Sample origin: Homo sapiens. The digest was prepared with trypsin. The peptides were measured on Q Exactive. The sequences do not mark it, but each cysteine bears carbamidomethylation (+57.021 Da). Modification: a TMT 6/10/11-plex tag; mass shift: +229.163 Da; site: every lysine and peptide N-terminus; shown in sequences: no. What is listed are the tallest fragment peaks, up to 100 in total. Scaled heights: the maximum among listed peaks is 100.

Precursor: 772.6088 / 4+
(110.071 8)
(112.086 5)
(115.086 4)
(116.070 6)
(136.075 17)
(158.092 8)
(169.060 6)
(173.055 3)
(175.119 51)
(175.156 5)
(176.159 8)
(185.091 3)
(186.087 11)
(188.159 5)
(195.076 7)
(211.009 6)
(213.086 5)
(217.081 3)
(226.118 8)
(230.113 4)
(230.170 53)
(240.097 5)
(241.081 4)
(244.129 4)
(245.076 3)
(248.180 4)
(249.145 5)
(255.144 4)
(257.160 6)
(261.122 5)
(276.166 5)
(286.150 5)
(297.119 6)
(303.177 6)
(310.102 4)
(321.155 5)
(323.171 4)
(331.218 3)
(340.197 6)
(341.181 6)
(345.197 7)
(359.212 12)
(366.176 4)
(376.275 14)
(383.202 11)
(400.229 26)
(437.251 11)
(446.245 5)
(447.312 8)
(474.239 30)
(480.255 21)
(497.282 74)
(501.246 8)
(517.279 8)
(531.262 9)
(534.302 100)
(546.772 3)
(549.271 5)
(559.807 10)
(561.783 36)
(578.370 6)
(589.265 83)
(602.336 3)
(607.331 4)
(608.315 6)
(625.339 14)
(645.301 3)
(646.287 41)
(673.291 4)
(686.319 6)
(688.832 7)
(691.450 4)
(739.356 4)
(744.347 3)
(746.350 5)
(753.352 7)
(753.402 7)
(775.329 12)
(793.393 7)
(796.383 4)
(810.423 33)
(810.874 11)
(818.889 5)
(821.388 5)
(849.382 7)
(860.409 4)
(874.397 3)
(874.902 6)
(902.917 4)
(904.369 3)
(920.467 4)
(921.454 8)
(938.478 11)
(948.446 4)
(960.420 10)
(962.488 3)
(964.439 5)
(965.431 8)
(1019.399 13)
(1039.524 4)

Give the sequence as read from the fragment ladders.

The neutral mass of the precursor (m/z 772.6088, 4+) is 3086.406 Da.

For the y series, read from the C-terminus and start from water plus a proton (19.018):
y1 175.119: +156.101 = R
y2 303.177: +128.058 = Q
y3 400.229: +97.052 = P
y4 497.282: +97.053 = P
y5 625.339: +128.057 = Q
y6 753.402: +128.063 = Q
y7 810.423: +57.021 = G
y8 938.478: +128.055 = Q
y9 1039.524: +101.046 = T
How far from the last y ion to MH+? 2047.89 = an unassigned stretch

b ladder, read from the N-terminal end, beginning with a proton (1.007):
b1 359.212: +358.205 = E with the terminal +229.16
b2 474.239: +115.027 = D
b3 531.262: +57.023 = G
b4 646.287: +115.025 = perhaps D
b5 775.329: +129.042 = E
b6 904.369: +129.040 = E
b7 1019.399: +115.030 = D

Joining the ladders at b 1019.399 and y 1039.524: 1029.50 = an unassigned stretch

So far the sequence reads EDG<115.025>EED<1029.50>TQGQQPPQR, with masses in place of the unread parts.

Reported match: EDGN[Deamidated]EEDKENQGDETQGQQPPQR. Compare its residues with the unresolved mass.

115.025 Da is N[Deamidated], whose residues add up to 115.027.
1029.50 Da is K[TMT6plex]ENQGDE, whose residues add up to 1029.493.
The peptide's calculated mass is 3086.407 Da.

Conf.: 99%
Ion assignments: {"y4": 497.282, "tag ion": 230.170, "y1": 175.119, "b4": 646.287, "y7": 810.423, "b2": 474.239, "y3": 400.229, "y4-NH3": 480.255, "y5": 625.339, "b7": 1019.399, "b1": 359.212, "b5": 775.329, "y8": 938.478, "y3-NH3": 383.202, "internal-QG": 186.087, "b13++": 960.420, "b3": 531.262, "internal-QP": 226.118, "y1-NH3": 158.092, "y8-NH3": 921.454, "b8++": 688.832, "y6": 753.402, "b9++": 753.352, "y7-NH3": 793.393, "y2": 303.177, "y5-NH3": 608.315, "b11++ isotope": 874.902, "a2": 446.245, "y4++": 249.145, "Imm-R-NH3": 112.086, "y2-NH3": 286.150, "y9": 1039.524, "internal-QPP": 323.171, "b12++": 902.917, "internal-TQ": 230.113, "b6": 904.369, "internal-DG": 173.055, "internal-N[Deamidated]E": 245.076, "b9-H2O++": 744.347, "internal-EDK": 602.336, "internal-N[Deamidated]E-CO": 217.081, "a1": 331.218, "b11++": 874.397}